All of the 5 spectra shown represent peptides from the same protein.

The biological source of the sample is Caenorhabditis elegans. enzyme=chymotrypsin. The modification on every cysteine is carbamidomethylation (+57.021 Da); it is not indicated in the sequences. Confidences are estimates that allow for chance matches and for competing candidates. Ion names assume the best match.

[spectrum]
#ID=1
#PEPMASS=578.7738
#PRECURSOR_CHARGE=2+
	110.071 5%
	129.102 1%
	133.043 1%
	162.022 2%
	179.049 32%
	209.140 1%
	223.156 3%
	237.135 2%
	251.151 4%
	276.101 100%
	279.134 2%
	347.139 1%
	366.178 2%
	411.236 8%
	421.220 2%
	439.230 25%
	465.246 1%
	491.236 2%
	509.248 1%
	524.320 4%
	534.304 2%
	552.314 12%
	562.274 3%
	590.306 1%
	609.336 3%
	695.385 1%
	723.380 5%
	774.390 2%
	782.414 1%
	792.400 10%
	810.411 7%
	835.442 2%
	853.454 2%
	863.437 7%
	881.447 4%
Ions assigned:
- y(1) +C, 179.049
- y(2) +P, 276.101
- y(3) +A, 347.139
- b(4), 439.230
- b(5) +I, 552.314
- b(6) +G, 609.336
- b(7) +N, 723.380
- b(8) +S, 810.411
- b(9) +A, 881.447
- b(4)-H2O, 421.220
- b(5)-H2O, 534.304
- b(8)-H2O, 792.400
- b(9)-H2O, 863.437
- a(4), 411.236
- a(5), 524.320
- a(7), 695.385
- a(8), 782.414
- a(9), 853.454
- internal VH-CO, 209.140
- internal HI-CO, 223.156
- internal VH, 237.135
- internal HI, 251.151
- imm. H, 110.071
- imm. C(cam), 133.043
Interpretation: TTVHIGNSAPC
Confidence in the match: 99%
Lower-ranked matches: n/a

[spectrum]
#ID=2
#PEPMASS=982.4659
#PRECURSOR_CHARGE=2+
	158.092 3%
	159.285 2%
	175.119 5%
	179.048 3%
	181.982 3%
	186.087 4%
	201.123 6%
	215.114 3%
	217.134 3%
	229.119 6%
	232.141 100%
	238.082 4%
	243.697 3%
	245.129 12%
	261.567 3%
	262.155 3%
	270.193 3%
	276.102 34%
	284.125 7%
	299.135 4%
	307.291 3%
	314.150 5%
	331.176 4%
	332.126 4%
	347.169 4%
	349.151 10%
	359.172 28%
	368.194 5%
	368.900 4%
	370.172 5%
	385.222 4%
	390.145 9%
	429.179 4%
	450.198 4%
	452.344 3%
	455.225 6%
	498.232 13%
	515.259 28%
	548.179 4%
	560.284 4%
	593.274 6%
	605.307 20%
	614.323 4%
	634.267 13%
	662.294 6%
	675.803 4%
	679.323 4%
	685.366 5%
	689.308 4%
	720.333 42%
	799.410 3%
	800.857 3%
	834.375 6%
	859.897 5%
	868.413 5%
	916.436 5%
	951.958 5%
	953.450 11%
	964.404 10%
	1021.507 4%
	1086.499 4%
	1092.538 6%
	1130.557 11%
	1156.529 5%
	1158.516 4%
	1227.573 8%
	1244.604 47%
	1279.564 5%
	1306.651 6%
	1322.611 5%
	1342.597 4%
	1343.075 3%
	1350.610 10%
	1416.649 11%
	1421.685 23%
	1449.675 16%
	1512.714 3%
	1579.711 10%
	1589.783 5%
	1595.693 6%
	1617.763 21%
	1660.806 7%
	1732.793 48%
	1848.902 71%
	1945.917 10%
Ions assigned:
- y(1) +R, 175.119
- y(2) +G, 232.141
- y(3) +D, 347.169
- y(5) +PA, 515.259
- y(6) +V, 614.323
- y(7) +A, 685.366
- y(8) +N, 799.410
- y(11) +FPS, 1130.557
- y(12) +N, 1244.604
- y(14) +GD, 1416.649
- y(15) +Y, 1579.711
- y(16)^2+ +R, 868.413
- y(17) +L, 1848.902
- b(2) +DL, 229.119
- b(3) +R, 385.222
- b(5) +YG, 605.307
- b(6) +D, 720.333
- b(7) +N, 834.375
- b(11), 1279.564
- b(12) +A, 1350.610
- b(12)^2+, 675.803
- b(13) +V, 1449.675
- b(15) +PA, 1617.763
- b(16) +D, 1732.793
- y(1)-NH3, 158.092
- y(2)-NH3, 215.114
- y(5)-NH3, 498.232
- y(12)-NH3, 1227.573
- y(13)-NH3, 1342.597
- y(16)-NH3^2+, 859.897
- y(17)-NH3^2+, 916.436
- b(3)-NH3, 368.194
- b(8)-NH3, 964.404
- a(2), 201.123
- a(12), 1322.611
- a(13), 1421.685
- a(15), 1589.783
- internal NA, 186.087
- internal FP-CO, 217.134
- internal FP, 245.129
- internal LR, 270.193
- internal PAD, 284.125
- internal PSN, 299.135
- internal NFP, 359.172
- internal PSNA, 370.172
Interpretation: DLRYGDNFPSNAVPADGR
Confidence in the match: 99%
Lower-ranked matches: n/a

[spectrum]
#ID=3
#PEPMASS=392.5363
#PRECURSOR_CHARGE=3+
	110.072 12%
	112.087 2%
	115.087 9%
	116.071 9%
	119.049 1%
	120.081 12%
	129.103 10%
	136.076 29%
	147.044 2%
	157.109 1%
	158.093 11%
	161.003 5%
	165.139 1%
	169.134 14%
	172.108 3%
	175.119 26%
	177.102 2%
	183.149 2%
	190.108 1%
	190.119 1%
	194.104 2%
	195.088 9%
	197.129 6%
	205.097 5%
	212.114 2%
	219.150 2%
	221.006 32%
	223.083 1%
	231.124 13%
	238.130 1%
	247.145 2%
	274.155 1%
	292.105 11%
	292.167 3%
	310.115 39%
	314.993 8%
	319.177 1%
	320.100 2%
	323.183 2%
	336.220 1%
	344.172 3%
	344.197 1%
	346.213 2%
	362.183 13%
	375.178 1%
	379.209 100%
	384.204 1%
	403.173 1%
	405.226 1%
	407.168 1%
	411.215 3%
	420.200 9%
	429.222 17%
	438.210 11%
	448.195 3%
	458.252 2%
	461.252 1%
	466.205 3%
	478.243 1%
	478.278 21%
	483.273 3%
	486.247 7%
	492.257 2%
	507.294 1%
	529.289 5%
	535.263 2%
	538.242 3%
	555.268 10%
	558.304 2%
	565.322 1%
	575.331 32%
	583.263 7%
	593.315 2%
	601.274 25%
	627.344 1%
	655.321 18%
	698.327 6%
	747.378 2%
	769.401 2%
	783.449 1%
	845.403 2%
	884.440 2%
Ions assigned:
- y(1) +R, 175.119
- y(3) +FG, 379.209
- y(3)^2+, 190.108
- y(4) +V, 478.278
- y(5) +P, 575.331
- y(7) +GD, 747.378
- y(8) +H, 884.440
- b(2) +YK, 292.167
- b(3) +H, 429.222
- b(4) +G, 486.247
- b(5) +D, 601.274
- b(6) +P, 698.327
- y(1)-H2O, 157.109
- y(1)-NH3, 158.093
- y(3)-NH3, 362.183
- y(4)-NH3, 461.252
- y(5)-NH3, 558.304
- b(2)-H2O, 274.155
- b(3)-H2O, 411.215
- b(5)-H2O, 583.263
- a(4), 458.252
- internal PV-CO, 169.134
- internal FG-CO, 177.102
- internal HG, 195.088
- internal PV, 197.129
- internal FG, 205.097
- internal VF-CO, 219.150
- internal VF, 247.145
- internal HGD, 310.115
- internal KHG, 323.183
- internal PVF, 344.197
- internal HGDP, 407.168
- internal KHGD, 438.210
- imm. H, 110.072
- imm. R-NH3, 112.087
- imm. F, 120.081
- imm. Y, 136.076
Interpretation: YKHGDPVFGR
Confidence in the match: 98%
Lower-ranked matches: n/a

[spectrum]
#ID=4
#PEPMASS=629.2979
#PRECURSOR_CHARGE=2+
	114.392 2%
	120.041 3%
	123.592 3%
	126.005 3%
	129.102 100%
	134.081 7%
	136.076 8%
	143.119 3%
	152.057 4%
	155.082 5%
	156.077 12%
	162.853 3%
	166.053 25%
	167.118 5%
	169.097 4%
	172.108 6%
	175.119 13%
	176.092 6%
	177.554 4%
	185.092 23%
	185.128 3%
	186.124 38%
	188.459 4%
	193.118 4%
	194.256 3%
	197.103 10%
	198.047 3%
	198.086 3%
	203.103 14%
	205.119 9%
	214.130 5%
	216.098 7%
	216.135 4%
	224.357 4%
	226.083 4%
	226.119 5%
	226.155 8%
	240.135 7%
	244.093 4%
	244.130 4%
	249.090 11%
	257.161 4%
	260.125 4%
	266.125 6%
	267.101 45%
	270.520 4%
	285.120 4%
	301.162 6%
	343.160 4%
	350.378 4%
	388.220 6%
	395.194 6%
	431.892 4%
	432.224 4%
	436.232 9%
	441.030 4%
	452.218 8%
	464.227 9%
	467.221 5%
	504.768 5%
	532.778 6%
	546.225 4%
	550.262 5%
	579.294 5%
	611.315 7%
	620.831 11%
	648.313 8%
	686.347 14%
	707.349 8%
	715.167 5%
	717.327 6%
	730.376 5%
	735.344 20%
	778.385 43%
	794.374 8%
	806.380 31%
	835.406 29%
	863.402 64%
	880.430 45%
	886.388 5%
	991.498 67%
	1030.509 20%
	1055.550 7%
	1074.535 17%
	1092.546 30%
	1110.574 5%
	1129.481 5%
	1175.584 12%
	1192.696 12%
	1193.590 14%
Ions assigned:
- y(1) +M[Oxidation], 166.053
- y(2) +T, 267.101
- y(3) +K, 395.194
- y(4) +G, 452.218
- y(8), 794.374
- b(2) +GR, 214.130
- b(3) +S, 301.162
- b(4) +Y, 464.227
- b(6) +PS, 648.313
- b(7) +S, 735.344
- b(8) +A, 806.380
- b(9) +G, 863.402
- b(10) +K, 991.498
- b(11) +T, 1092.546
- y(2)-CH4SO, 203.103
- y(2)-H2O, 249.090
- y(4)-CH4SO, 388.220
- y(8)-CH4SO, 730.376
- b(2)-NH3, 197.103
- b(7)-H2O, 717.327
- b(11)-H2O, 1074.535
- a(4), 436.232
- a(7), 707.349
- a(8), 778.385
- a(9), 835.406
- internal SAG-H2O, 198.086
- internal SAG, 216.098
- internal AGK, 257.161
- internal PSSA, 343.160
- imm. Y, 136.076
Interpretation: GRSYPSSAGKTM[Oxidation]
Confidence in the match: 99%
Lower-ranked matches: n/a

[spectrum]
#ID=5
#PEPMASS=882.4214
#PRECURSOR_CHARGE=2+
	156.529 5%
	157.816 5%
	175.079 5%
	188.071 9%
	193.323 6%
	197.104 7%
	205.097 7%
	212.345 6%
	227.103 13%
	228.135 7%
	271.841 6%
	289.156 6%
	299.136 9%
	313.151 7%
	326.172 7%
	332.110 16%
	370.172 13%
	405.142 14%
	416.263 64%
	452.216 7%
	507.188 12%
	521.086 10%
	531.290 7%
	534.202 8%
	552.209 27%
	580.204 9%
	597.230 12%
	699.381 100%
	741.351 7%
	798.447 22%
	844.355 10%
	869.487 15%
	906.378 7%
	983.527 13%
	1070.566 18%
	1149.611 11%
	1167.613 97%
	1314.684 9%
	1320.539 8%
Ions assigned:
- y(4), 416.263
- y(5) +D, 531.290
- y(7) +PA, 699.381
- y(8) +V, 798.447
- y(9) +A, 869.487
- y(10) +N, 983.527
- y(11) +S, 1070.566
- y(12) +P, 1167.613
- y(13) +F, 1314.684
- b(5), 597.230
- y(12)-H2O, 1149.611
- b(5)-NH3, 580.204
- internal PSN, 299.136
- internal PSNA, 370.172
Interpretation: YGDNFPSNAVPADGRAL
Confidence in the match: 99%
Lower-ranked matches: n/a

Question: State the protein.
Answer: Nematode Specific Peptide family (nsph-2, Q94401).

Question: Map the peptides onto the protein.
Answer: DLRYGDNFPSNAVPADGR (181-198), YGDNFPSNAVPADGRAL (184-200), YKHGDPVFGR (215-224), GRSYPSSAGKTM (223-234), TTVHIGNSAPC (281-291).

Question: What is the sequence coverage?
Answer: Coverage 15% (51/340 residues).